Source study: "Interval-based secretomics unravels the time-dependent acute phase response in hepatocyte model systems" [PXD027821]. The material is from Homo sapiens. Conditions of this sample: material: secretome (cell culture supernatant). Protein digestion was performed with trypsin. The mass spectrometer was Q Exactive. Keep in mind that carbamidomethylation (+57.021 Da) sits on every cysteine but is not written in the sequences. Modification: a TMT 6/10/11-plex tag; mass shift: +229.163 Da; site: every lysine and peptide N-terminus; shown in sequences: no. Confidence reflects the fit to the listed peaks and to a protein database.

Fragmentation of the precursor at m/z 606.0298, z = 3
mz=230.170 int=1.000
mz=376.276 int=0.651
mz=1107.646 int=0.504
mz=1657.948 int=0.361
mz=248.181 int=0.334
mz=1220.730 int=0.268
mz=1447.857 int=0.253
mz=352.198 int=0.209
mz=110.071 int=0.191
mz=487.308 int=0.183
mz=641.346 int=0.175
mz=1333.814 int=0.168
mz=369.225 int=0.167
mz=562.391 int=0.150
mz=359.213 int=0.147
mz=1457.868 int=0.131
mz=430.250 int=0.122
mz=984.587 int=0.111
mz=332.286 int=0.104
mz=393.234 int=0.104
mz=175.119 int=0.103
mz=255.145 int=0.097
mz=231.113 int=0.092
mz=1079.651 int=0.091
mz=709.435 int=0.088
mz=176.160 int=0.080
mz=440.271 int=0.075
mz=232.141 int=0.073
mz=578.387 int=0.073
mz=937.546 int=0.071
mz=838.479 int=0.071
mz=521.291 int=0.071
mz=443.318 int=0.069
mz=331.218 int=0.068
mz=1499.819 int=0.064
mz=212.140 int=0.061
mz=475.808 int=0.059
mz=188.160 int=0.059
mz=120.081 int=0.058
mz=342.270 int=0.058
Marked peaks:
y1	175.119
y3	369.225
y6	709.435
y7	838.479
y8	937.546
y10	1457.868
b1	359.213
b3(2+)	440.271
b5	1107.646
b6	1220.730
b7	1333.814
b8	1447.857
y2-NH3	255.145
y3-NH3	352.198
a1	331.218
a5	1079.651
cleaved tag	230.170
Best candidate: EYKVEILNPPR
P(correct): 99%
Mods: only the fixed ones | Monoisotopic mass: 1815.0660 Da | Error: +0.9 ppm | Share of listed intensity explained: 52% | Backbone bonds with an ion: 8 of 10 | Protein: Ubiquitin-like domain-containing CTD phosphatase 1 (UBLCP1, Q8WVY7) | Stretches of unproven order: Y2-K3